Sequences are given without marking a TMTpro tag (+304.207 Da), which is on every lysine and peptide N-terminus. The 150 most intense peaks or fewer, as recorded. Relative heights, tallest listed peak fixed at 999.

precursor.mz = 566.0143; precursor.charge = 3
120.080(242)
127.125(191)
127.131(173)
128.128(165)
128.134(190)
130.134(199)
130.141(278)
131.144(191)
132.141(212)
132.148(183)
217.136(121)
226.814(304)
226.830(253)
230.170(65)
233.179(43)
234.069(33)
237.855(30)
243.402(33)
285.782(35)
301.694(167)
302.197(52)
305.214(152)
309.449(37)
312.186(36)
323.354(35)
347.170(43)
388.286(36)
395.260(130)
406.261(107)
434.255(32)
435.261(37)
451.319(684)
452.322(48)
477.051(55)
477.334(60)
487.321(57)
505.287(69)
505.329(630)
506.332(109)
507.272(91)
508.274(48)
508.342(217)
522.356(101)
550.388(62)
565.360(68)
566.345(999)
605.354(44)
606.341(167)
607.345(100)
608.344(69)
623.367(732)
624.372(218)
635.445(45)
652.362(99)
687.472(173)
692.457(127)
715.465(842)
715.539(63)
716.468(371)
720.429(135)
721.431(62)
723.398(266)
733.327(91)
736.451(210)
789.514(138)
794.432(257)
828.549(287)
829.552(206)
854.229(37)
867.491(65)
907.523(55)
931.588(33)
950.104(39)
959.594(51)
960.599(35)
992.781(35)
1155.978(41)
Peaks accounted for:
y1	451.319
y2	522.356
y3	635.445
y4	692.457
y5	789.514
y5(2+)	395.260
y7(2+)	487.321
b1	434.255
b2	505.287
b3	652.362
b4	723.398
b5	794.432
b6	907.523
y2-NH3	505.329
a1	406.261
immonium F	120.080
intact tag	305.214
reporter ion	127.125
reporter ion	127.131
reporter ion	128.128
reporter ion	128.134
reporter ion	130.134
reporter ion	130.141
reporter ion	131.144
reporter ion	132.141
reporter ion	132.148
y1 13C	452.322
y2-NH3 13C	506.332
Top candidate: EAFAAIPGLAK
Probability correct: 0.99
Close rivals: none close
Formula: C67[13C]14H132N14[15N]4O20; Precursor mass error: -0.3 ppm; Share of listed intensity explained: 42%; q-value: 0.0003; Protein: Transketolase-like pyrimidine-binding domain-containing protein (Bd3475, Q6MHR5); Protein positions: 192-202

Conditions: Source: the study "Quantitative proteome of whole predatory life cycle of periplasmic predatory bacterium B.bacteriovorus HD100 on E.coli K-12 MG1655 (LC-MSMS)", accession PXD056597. The sample was prepared from Bdellovibrio bacteriovorus HD100. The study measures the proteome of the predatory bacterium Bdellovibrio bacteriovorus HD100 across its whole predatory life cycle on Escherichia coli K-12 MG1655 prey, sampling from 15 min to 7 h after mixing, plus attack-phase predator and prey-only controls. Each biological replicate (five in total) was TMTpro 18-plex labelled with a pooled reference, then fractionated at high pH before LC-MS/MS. The sample: strain: HD100 and K-12 MG1655; material: cell pellet; genotype: wild type; medium: Ca/HEPES buffer. Digestion was done with trypsin. These spectra were measured on Orbitrap Fusion Lumos.